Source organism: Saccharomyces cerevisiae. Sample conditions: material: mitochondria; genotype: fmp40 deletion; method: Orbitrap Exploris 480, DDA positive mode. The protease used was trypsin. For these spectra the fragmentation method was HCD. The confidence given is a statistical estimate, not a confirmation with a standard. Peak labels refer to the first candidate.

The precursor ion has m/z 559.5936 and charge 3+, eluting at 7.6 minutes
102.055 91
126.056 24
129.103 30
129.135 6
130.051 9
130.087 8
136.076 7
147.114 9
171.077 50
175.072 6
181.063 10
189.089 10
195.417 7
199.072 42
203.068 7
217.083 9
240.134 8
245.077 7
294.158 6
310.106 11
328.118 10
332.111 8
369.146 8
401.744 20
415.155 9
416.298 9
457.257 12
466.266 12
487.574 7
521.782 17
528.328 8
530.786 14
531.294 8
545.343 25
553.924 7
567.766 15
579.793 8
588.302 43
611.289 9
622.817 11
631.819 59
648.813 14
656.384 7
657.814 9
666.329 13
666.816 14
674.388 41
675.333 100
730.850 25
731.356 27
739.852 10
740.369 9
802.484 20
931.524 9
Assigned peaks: imm. E at 102.055 | y1-H2O at 129.103 | y1-NH3 at 130.087 | y1 at 147.114 | a2 at 171.077 | SS internal at 175.072 | b2-H2O at 181.063 | SE-CO internal at 189.089 | b2 at 199.072 | SD internal at 203.068 | SE internal at 217.083 | DE internal at 245.077 | b3-H2O at 310.106 | b3 at 328.118 | SDE internal at 332.111 | y6^2+ at 401.744 | y3 at 416.298 | y7-H2O^2+ at 457.257 | y7^2+ at 466.266 | y8-H2O^2+ at 521.782 | y8^2+ at 530.786 | y4 at 545.343 | parent-NH3^3+ at 553.924 | y9-NH3^2+ at 579.793 | y9^2+ at 588.302 | y10-H2O^2+ at 622.817 | y10^2+ at 631.819 | y5-H2O at 656.384 | y11-H2O^2+ at 666.329 | y11-NH3^2+ at 666.816 | y5 at 674.388 | y11^2+ at 675.333 | y12-H2O^2+ at 730.850 | y12-H2O^2+ iso1 at 731.356 | y12^2+ at 739.852 | y6 at 802.484 | y7 at 931.524
Leading candidate: [-17.0265]-QSESSDEEKEELRK (99%)
Chemical formula: C67H109N19O31
Precursor error: +3.1 ppm
Matched intensity: 84%
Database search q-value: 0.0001
Protein match: Mitochondrial intermembrane space import and assembly protein 40 (MIA40, P36046)
Residues: 253-266
Species: Saccharomyces cerevisiae
Neutral mass: 1675.759 Da
Order not fixed by the main ion series: Q1-S2, L12-R13